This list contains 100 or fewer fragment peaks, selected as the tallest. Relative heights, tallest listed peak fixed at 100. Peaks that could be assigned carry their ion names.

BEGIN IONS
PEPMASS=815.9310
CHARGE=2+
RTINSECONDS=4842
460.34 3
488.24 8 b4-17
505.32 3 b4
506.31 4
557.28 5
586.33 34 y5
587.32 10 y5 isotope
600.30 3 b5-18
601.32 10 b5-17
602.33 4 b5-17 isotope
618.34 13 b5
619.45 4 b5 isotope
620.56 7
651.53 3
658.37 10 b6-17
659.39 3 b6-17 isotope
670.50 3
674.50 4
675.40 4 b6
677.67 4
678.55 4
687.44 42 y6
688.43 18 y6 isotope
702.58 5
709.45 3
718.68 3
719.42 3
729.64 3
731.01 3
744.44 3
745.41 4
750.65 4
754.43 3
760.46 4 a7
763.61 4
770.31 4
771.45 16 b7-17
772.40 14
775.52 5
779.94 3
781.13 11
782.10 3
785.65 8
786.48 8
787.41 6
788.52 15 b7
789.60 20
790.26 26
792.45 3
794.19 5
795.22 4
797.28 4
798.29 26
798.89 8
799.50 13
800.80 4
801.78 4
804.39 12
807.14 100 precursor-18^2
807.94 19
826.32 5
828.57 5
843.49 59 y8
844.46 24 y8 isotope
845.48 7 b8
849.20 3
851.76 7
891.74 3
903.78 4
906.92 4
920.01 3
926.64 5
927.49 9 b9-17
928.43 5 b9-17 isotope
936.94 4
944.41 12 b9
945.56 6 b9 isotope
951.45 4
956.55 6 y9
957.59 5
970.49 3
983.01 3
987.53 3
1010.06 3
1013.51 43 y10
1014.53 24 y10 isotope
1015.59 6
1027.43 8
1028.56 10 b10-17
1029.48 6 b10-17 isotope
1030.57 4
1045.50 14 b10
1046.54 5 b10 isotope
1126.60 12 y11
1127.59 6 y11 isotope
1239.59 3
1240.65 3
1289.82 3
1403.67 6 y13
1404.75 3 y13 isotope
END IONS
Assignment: QVNYIGIGVTPEGQR, probability 0.99
Chemical formula: C71H115N21O23
Error: -0.0 ppm
Bonds covered: 8 of 14
Species: Magallana gigas
Order taken from the database: Q1-V2, N3-Y4, P11-R15

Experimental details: Origin (species): Magallana gigas. Experimental condition: material: gill mitochondria; extract: phosphoprotein-enriched mitochondrial proteins. The enzyme used for digestion was trypsin. For these spectra the fragmentation method was CID. Fragment tolerance: 0.5 m/z.